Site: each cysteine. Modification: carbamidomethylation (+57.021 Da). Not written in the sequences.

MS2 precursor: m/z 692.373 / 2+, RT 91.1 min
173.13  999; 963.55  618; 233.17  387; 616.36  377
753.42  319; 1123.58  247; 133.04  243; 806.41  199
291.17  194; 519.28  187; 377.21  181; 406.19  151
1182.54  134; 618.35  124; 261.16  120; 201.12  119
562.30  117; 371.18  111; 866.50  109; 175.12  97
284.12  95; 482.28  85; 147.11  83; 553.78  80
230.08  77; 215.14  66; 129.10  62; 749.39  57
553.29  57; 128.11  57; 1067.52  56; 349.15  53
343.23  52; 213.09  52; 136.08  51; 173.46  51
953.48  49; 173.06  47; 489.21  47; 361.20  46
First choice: FICPLHGVVWR
Probability: 0.99
PTMs: only the fixed ones
Formula: C66H98N18O13S
Calculated monoisotopic mass: 1382.7281 Da
Intensity explained: 50%
Cleavages seen: 7 of 10
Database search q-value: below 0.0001
Protein match: Metallo-beta-lactamase domain protein (HMPREF0397_1186, D5RDA1)
Residues: 226-236
Protein's organism: Fusobacterium nucleatum
Matched peaks:
ion	m/z
y1	175.12
y2	361.20
y5	616.36
y6	753.42
y6++	377.21
y7	866.50
y8	963.55
y8++	482.28
y9	1123.58
y9++	562.30
b2	261.16
y9-NH3++	553.78
a2	233.17
int ICP	371.18
C(cam) immonium	133.04

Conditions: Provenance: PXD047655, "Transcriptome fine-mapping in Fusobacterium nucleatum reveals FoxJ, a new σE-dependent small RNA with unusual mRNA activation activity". This sample is of Fusobacterium nucleatum subsp. nucleatum ATCC 23726 origin. Sample details: strain: ATCC 23726; material: cells; genome: NZ_CP028109.1. Protein cleavage by trypsin. Precursors were fragmented using HCD; instrument: Orbitrap Fusion.